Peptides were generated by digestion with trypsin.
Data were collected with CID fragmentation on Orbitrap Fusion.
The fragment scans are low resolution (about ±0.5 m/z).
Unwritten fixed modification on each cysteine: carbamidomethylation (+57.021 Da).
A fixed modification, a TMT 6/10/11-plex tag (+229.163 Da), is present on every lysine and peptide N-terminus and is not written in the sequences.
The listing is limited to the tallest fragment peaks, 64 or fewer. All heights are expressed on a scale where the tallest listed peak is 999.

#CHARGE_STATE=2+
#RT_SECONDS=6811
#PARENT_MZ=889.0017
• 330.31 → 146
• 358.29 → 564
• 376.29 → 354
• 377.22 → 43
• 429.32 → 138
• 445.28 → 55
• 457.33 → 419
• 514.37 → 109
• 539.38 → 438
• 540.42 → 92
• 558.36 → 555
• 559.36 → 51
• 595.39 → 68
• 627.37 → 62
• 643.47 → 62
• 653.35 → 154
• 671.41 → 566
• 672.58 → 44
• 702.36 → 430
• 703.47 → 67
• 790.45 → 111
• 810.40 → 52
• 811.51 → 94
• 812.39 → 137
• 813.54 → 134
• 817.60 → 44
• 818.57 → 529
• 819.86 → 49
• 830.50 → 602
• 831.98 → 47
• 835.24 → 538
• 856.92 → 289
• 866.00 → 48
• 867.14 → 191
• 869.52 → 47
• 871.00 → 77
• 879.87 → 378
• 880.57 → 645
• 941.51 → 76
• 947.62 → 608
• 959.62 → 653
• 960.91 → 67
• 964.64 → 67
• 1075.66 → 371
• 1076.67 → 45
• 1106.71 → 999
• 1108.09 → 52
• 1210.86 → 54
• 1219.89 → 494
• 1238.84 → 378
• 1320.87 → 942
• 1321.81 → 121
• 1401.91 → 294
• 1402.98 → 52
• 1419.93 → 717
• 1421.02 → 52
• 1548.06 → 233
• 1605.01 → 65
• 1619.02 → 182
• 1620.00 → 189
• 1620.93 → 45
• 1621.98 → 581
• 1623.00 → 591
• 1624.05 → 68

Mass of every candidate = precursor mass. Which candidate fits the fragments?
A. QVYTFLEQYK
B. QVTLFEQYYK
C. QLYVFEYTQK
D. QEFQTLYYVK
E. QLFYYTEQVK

B - QVTLFEQYYK. The matched b and y ions number 8 for A, 18 for B, 5 for C, 5 for D and 4 for E.

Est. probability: 0.99
Marked peaks: a1 (330.31), b1 (358.29), y1 (376.29), y1 M+1 (377.22), a2 (429.32), b2 (457.33), y2 (539.38), b3 (558.36), b3 M+1 (559.36), a4 (643.47), b4-18 (653.35), b4 (671.41), b4 M+1 (672.58), y3 (702.36), y3 M+1 (703.47), a5 (790.45), y4-18 (812.39), b5 (818.57), y4 (830.50), prec-18^2 (879.87), y5-18 (941.51), b6 (947.62), y5 (959.62), b7 (1075.66), b7 M+1 (1076.67), y6 (1106.71), a8 (1210.86), y7 (1219.89), b8 (1238.84), y8 (1320.87), y8 M+1 (1321.81), b9 or y9-18 (1401.91), y9 (1419.93), y9 M+1 (1421.02)